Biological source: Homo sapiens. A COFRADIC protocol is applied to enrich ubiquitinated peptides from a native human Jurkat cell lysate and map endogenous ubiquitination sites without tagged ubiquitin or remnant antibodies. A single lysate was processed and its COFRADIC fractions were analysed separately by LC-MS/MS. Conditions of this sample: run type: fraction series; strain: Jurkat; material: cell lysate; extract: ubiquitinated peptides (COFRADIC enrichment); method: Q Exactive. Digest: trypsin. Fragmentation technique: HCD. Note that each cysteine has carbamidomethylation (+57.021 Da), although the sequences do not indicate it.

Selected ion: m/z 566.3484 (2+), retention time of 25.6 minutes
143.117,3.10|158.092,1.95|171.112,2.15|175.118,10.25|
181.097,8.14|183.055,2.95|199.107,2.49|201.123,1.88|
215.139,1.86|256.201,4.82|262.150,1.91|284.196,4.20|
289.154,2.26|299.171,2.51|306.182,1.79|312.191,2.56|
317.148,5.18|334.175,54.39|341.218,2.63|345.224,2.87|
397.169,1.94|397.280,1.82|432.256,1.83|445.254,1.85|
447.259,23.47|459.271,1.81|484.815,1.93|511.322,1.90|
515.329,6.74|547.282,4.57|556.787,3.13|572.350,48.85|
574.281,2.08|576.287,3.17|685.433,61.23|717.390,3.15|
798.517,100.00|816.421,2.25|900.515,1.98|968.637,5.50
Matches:
#1 [Acetyl]-YKLLGGLAVR (prob. 0.65)
#2 YK[Acetyl]LLGGLAVR (prob. 0.35)
The peaks do not settle the modification site.
From protein: Small ribosomal subunit protein uS3 (RPS3, P23396); Measured neutral mass: 1130.682 Da
Peaks accounted for under the best match:
175.12,y1
345.22,y3
515.33,y5
572.35,y6
685.43,y7
798.52,y8
334.18,b2
447.26,b3
158.09,y1-NH3
317.15,b2-NH3
306.18,a2
143.12,LG-CO internal
171.11,LG internal
284.20,LLG internal
299.17,GGLA internal
341.22,LLGG internal